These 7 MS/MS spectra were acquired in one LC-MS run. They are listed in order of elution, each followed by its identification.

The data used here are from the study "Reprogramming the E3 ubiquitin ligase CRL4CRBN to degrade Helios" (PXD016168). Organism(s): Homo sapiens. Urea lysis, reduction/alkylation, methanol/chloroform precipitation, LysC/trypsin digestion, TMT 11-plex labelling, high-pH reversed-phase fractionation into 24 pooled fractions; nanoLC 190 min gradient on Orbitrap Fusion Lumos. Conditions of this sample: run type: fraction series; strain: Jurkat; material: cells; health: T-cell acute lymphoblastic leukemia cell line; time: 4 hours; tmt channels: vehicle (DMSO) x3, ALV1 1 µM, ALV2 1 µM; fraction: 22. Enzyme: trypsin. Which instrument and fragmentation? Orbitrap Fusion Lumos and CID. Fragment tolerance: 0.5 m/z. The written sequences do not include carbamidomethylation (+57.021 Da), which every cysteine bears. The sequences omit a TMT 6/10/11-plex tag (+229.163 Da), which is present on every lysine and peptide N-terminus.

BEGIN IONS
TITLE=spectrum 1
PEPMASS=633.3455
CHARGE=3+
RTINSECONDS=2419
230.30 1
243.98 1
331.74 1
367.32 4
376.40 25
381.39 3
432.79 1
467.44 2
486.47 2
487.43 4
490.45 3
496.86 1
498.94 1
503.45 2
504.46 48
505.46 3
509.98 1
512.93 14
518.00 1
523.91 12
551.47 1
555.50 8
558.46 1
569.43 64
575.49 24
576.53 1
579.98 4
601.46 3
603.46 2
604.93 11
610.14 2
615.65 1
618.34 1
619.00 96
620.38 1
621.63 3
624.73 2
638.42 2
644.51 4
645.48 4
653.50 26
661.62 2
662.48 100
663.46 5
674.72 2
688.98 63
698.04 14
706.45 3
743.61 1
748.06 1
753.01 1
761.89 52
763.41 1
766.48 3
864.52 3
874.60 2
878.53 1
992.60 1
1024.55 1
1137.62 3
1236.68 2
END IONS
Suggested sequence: HPSSPECLVSAQK
Certainty: 0.99
Mods: only the fixed ones; Cleavages seen: 9 of 12
Matched peaks: 376.40 is y(1), 504.46 is y(2), 575.49 is y(3), 662.48 is y(4), 381.39 is y(5)²⁺, 766.48 is y(12)²⁺, 367.32 is b(1), 638.42 is b(4), 864.52 is b(6), 1024.55 is b(7), 512.93 is b(7)²⁺, 1137.62 is b(8), 569.43 is b(8)²⁺, 1236.68 is b(9), 619.00 is b(9)²⁺, 698.04 is b(11)²⁺, 761.89 is b(12)²⁺, 487.43 is y(2)-NH3, 644.51 is y(4)-H2O, 610.14 is b(9)-H2O²⁺, 653.50 is b(10)-H2O²⁺, 688.98 is b(11)-H2O²⁺, 505.46 is y(2) isotope, 576.53 is y(3) isotope, 663.46 is y(4) isotope

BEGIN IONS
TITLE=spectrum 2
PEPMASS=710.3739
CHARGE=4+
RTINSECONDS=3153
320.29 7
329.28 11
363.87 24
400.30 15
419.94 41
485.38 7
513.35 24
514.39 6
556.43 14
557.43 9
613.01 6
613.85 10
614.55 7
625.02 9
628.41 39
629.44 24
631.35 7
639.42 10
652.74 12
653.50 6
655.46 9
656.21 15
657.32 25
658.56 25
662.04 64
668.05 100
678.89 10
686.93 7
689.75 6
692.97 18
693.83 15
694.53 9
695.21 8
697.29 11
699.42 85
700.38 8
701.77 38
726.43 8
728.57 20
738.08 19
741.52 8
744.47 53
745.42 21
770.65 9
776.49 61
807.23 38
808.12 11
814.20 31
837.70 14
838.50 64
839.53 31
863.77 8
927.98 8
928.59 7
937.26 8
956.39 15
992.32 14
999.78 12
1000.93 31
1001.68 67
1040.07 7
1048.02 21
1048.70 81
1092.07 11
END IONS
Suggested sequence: APSATSPSGQLPHHSSTQPLDLAPGR
Certainty: 0.99
Mods: only the fixed ones; Cleavages seen: 16 of 25
Matched peaks: 329.28 is y(3), 400.30 is y(4), 513.35 is y(5), 628.41 is y(6), 741.52 is y(7), 838.50 is y(8), 419.94 is y(8)²⁺, 689.75 is y(13)²⁺, 807.23 is y(15)²⁺, 863.77 is y(16)²⁺, 999.78 is y(19)²⁺, 1048.02 is y(20)²⁺, 699.42 is y(20)³⁺, 485.38 is b(3), 556.43 is b(4), 657.32 is b(5), 744.47 is b(6), 928.59 is b(8), 937.26 is b(17)²⁺, 1000.93 is b(18)²⁺, 668.05 is b(18)³⁺, 738.08 is b(20)³⁺, 776.49 is b(21)³⁺, 639.42 is b(5)-H2O, 726.43 is b(6)-H2O, 514.39 is y(5) isotope, 745.42 is b(6) isotope, 839.53 is y(8) isotope

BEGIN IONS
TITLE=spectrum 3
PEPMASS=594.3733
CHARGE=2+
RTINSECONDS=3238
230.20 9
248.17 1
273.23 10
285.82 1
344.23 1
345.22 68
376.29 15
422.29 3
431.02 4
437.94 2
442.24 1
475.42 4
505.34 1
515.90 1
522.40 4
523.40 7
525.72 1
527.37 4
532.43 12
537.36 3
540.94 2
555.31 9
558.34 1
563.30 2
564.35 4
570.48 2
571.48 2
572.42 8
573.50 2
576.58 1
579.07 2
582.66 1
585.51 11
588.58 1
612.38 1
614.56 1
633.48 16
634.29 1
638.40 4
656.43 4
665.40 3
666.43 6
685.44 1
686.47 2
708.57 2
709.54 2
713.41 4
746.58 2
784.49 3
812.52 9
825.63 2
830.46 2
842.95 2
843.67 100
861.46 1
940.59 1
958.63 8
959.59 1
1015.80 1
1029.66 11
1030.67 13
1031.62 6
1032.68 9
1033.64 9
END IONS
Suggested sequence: DPITGVK
Certainty: 0.99
Mods: only the fixed ones; Cleavages seen: 6 of 6
Matched peaks: 376.29 is y(1), 475.42 is y(2), 532.43 is y(3), 633.48 is y(4), 746.58 is y(5), 843.67 is y(6), 422.29 is y(6)²⁺, 345.22 is b(1), 555.31 is b(3), 656.43 is b(4), 713.41 is b(5), 812.52 is b(6), 825.63 is y(6)-H2O, 537.36 is b(3)-H2O, 638.40 is b(4)-H2O, 527.37 is a(3), 784.49 is a(6), 585.51 is p-H2O²⁺, 634.29 is y(4) isotope

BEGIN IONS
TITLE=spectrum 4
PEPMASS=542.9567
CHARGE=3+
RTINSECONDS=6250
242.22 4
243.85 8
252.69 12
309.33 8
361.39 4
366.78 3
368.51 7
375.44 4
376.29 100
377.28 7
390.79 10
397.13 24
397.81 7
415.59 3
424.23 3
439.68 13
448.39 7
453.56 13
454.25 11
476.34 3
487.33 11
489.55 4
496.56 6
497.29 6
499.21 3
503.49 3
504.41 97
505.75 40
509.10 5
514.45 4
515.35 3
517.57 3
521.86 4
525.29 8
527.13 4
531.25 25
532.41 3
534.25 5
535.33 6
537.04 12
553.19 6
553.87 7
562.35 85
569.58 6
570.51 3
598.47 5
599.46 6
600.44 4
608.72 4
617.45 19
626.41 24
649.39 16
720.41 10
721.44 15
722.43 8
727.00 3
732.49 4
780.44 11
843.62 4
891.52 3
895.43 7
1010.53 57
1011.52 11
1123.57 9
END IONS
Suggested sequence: TGFNMDDLQK
Certainty: 0.99
Mods: only the fixed ones; Cleavages seen: 7 of 9
Matched peaks: 376.29 is y(1), 504.41 is y(2), 252.69 is y(2)²⁺, 617.45 is y(3), 309.33 is y(3)²⁺, 732.49 is y(4), 366.78 is y(4)²⁺, 424.23 is y(5)²⁺, 535.33 is b(3), 649.39 is b(4), 780.44 is b(5), 390.79 is b(5)²⁺, 895.43 is b(6), 448.39 is b(6)²⁺, 1010.53 is b(7), 505.75 is b(7)²⁺, 1123.57 is b(8), 562.35 is b(8)²⁺, 626.41 is b(9)²⁺, 487.33 is y(2)-NH3, 599.46 is y(3)-H2O, 537.04 is p-H2O³⁺, 377.28 is y(1) isotope, 1011.52 is b(7) isotope

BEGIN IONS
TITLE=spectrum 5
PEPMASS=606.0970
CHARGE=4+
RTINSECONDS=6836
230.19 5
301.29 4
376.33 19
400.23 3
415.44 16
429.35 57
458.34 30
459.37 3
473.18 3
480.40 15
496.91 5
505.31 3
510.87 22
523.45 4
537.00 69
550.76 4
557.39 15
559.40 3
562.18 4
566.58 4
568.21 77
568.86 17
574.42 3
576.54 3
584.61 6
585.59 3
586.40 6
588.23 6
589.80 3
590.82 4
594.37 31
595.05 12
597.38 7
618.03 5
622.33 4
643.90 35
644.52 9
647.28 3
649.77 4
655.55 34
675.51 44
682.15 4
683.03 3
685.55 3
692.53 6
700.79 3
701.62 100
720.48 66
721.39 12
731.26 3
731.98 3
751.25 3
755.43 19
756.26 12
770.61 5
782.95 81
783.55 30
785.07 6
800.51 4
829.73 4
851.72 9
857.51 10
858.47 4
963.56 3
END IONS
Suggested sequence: IDVYHYDVDIKPEK
Certainty: 0.99
Mods: only the fixed ones; Cleavages seen: 11 of 13
Matched peaks: 376.33 is y(1), 505.31 is y(2), 480.40 is y(4)²⁺, 537.00 is y(5)²⁺, 594.37 is y(6)²⁺, 643.90 is y(7)²⁺, 701.62 is y(8)²⁺, 782.95 is y(9)²⁺, 851.72 is y(10)²⁺, 655.55 is y(12)³⁺, 458.34 is b(2), 557.39 is b(3), 720.48 is b(4), 857.51 is b(5), 429.35 is b(5)²⁺, 510.87 is b(6)²⁺, 618.03 is b(8)²⁺, 675.51 is b(9)²⁺, 731.98 is b(10)²⁺, 568.21 is b(7)²⁺ or y(10)³⁺, 459.37 is b(2) isotope, 721.39 is b(4) isotope, 858.47 is b(5) isotope

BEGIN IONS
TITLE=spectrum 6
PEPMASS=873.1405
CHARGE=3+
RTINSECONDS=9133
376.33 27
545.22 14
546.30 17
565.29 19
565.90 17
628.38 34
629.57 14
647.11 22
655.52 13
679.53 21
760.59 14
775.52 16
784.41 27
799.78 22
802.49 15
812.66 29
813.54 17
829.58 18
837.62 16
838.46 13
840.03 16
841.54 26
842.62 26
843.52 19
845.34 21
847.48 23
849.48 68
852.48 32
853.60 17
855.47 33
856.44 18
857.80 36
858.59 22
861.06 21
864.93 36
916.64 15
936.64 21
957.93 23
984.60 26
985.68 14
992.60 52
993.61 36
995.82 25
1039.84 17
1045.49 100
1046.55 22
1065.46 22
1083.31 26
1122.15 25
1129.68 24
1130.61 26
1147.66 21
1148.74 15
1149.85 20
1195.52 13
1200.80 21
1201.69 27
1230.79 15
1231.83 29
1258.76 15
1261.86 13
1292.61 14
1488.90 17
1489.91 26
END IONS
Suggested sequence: LAVDGADIYIVEHGCATNIK
Certainty: 0.99
Mods: only the fixed ones; Cleavages seen: 9 of 19
Matched peaks: 376.33 is y(1), 775.52 is y(5), 992.60 is y(7), 1129.68 is y(8), 1258.76 is y(9), 679.53 is y(10)²⁺, 995.82 is y(16)²⁺, 628.38 is b(4), 984.60 is b(8), 1147.66 is b(9), 1488.90 is b(12), 629.57 is b(4) isotope, 985.68 is b(8) isotope, 993.61 is y(7) isotope, 1148.74 is b(9) isotope

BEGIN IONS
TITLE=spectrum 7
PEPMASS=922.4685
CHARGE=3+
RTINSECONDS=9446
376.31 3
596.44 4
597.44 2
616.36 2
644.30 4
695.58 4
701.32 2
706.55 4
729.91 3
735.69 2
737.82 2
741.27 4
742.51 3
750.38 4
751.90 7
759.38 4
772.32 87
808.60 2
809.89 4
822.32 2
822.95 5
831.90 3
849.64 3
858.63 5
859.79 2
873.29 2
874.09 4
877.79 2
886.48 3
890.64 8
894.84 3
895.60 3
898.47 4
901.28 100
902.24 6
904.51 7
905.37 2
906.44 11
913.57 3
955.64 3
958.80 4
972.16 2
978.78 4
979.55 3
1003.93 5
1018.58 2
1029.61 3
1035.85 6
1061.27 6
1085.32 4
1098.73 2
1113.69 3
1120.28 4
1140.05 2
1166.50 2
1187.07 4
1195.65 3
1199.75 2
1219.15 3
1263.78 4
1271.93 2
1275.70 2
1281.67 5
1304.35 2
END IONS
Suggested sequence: VWEDRPSSAGSTPFPYNPLIM(ox)R
Certainty: 0.90
Mods: oxidation on M21; Cleavages seen: 4 of 21
Matched peaks: 1263.78 is y(10), 1219.15 is y(21)²⁺, 644.30 is b(3), 751.90 is b(12)²⁺, 874.09 is b(14)²⁺, 898.47 is b(5)-NH3